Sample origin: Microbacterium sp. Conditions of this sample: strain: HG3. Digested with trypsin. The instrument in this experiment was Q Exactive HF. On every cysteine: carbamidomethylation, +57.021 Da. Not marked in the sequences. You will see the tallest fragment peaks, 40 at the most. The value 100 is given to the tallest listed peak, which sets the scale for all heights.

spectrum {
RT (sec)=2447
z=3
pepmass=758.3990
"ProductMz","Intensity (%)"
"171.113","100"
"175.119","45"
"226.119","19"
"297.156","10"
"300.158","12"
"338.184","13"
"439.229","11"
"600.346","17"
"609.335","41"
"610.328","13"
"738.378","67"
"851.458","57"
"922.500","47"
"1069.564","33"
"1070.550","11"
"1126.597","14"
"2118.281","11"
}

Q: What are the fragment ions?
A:
| m/z | ion |
|---|---|
| 175.119 | y_1+ |
| 338.184 | y_2+ |
| 439.229 | y_3+ |
| 609.335 | y_5+ |
| 738.378 | y_6+ |
| 851.458 | y_7+ |
| 922.500 | y_8+ |
| 171.113 | b_2+ |
| 1069.564 | b_10+ |
| 226.119 | PQ internal |
| 297.156 | PQA internal |
| 300.158 | ALD internal |

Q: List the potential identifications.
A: VALDEAREGKGPQAIEAVTYR
Confidence: secure, 99%

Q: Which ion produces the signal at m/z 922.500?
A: Ion y_8+ is the peak at m/z 922.500: the last 8 residues (AIEAVTYR), charge 1+.

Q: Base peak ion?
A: The peak at m/z 171.113 is b_2+: the first 2 residues (VA), charge 1+.

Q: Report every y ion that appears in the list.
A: y1, y2, y3, y5, y6, y7 and y8.